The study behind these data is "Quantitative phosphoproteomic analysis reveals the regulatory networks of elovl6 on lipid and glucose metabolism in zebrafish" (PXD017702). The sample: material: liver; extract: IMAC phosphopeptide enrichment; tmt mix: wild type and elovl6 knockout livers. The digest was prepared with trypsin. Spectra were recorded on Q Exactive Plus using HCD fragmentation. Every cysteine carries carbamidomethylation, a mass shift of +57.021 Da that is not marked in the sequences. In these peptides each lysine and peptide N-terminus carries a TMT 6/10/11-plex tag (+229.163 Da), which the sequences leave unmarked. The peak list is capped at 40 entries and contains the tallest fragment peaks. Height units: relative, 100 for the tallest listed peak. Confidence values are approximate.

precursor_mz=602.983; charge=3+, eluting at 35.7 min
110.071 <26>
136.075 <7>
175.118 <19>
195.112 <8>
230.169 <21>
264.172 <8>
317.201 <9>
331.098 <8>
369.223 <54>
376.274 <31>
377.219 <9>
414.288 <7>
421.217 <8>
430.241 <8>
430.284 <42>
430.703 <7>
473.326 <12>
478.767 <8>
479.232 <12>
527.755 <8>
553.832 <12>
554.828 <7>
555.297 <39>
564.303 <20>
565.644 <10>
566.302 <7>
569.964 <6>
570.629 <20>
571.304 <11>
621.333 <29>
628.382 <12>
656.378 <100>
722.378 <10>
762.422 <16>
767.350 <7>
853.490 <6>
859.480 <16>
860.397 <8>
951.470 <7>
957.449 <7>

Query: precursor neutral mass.
The expression (m/z − 1.00728) × 3 evaluates to 1805.927 Da.

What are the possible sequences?
SLPEPPPPVGGT(+79.97)PPR
How sure: 0.99

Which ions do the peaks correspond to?
y1 = 175.118, internal-PP = 195.112, tag ion = 230.169, b1 = 317.201, y3 = 369.223, y9-H3PO4(2+) = 430.241, b2 = 430.284, y8(2+) = 430.703, y10-H3PO4(2+) = 478.767, y9(2+) = 479.232, y10(2+) = 527.755, y6-H3PO4 = 566.302, a4 = 628.382, b4 = 656.378, y8-H3PO4 = 762.422, y9-H3PO4 = 859.480, y8 = 860.397, y9 = 957.449

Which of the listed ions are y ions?
y1, y3, y8, y9 and y10.